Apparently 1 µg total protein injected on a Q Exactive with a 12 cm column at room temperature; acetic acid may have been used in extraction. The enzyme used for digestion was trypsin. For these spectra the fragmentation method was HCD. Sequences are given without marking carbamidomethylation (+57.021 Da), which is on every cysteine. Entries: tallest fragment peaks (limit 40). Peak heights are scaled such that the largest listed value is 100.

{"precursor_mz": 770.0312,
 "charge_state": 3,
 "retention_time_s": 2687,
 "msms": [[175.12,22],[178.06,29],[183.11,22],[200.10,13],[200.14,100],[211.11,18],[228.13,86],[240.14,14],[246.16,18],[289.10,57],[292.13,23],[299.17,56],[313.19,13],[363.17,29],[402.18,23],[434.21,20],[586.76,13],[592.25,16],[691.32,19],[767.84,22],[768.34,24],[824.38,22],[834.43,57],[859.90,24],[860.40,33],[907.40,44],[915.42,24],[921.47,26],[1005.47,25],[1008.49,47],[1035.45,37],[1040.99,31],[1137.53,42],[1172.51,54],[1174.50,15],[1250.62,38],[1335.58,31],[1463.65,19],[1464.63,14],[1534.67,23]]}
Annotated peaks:
mz,ion
175.12,y1
200.10,int(QA)
200.14,a2
211.11,b2-NH3
228.13,b2
246.16,y2
292.13,int(YQ)
299.17,b3
313.19,int(QAL)
363.17,int(AYQ)
586.76,y10 2+
592.25,y5
691.32,y6
767.84,y13 2+
768.34,y13 2+ 13C
824.38,y14 2+
859.90,y15 2+
860.40,y15 2+ 13C
907.40,y8
915.42,y16-NH3 2+
1005.47,y17 2+
1035.45,y9
1040.99,y18 2+
1172.51,y10
1335.58,y11
1463.65,y12
1534.67,y13
Proposed sequence: NLAYQALAQYHQSEVCGEAR (firm)
Modifications: only the fixed ones
Molecular formula: C98H150N30O33S
Calculated mass: 2307.0702 Da
Mass error: +0.7 ppm
Explained intensity: 68%
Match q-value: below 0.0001
Observed mass: 2307.072 Da
Residues whose order the peaks leave open: N1-L2, Y4-Q5, S13-E14, C16-E18